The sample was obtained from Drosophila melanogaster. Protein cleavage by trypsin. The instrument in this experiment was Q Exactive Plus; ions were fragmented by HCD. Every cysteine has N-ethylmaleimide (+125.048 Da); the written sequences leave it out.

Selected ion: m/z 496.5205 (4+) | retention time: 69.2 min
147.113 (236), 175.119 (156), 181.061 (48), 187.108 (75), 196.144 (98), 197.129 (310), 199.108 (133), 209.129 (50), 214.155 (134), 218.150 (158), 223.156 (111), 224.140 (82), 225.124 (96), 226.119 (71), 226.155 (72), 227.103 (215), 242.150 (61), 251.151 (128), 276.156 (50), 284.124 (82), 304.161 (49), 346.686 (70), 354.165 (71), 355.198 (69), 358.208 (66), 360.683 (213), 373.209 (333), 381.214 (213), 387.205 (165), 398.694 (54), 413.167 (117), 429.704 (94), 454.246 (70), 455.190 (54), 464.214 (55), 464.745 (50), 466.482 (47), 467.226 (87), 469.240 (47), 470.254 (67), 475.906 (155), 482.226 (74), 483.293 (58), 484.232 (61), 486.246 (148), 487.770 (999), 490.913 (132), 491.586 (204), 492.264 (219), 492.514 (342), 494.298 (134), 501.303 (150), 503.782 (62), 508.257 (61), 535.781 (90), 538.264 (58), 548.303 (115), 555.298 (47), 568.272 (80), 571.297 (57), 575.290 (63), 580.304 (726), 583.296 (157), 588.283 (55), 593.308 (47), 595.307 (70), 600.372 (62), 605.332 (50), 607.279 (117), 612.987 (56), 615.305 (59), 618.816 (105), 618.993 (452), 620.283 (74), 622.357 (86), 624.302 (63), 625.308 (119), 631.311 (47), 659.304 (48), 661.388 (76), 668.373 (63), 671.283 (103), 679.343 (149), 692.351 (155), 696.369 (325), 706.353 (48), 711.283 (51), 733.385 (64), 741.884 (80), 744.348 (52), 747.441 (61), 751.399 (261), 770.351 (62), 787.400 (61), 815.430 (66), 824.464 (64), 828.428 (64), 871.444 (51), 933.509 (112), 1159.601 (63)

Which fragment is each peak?
147.113 = y1 +K | 276.156 = y2 +E | 373.209 = y3 +P | 187.108 = y3^2+ | 501.303 = y4 +K | 600.372 = y5 +V | 747.441 = y6 +F | 933.509 = y8 +GE | 1159.601 = y10 +PE | 580.304 = y10^2+ | 387.205 = y10^3+ | 815.430 = y14^2+ | 618.993 = y16^3+ +PQ | 226.155 = b2 +KP | 469.240 = b4 +QD | 696.369 = b6 +NL | 824.464 = b7 +K | 618.816 = b11^2+ | 692.351 = b12^2+ +F | 741.884 = b13^2+ +V | 612.987 = b16^3+ +KPE | 355.198 = y3-H2O | 483.293 = y4-H2O | 242.150 = y4-H2O^2+ | 571.297 = y10-H2O^2+ | 209.129 = b2-NH3 | 226.119 = b4-H2O^2+ | 679.343 = b6-NH3 | 668.373 = a6 | 492.264 = p-NH3^4+ | 284.124 = PEG internal | 413.167 = PEGE internal | 455.190 = PQDN internal | 568.272 = PQDNL internal | 659.304 = PEGEFV internal | 492.514 = p-NH3^4+ isotope

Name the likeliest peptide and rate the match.
KPQDNLKPEGEFVKPEK
Est. probability: 0.99

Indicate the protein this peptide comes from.
SAXO downstream of blistered (Sdb, A1Z9M5), residues 1030 to 1046.

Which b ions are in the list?
b2, b4, b6, b7, b11, b12, b13 and b16.

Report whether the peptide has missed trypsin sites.
None present.

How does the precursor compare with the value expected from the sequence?
The mass error is +2.8 ppm, as the calculated m/z is 496.5191.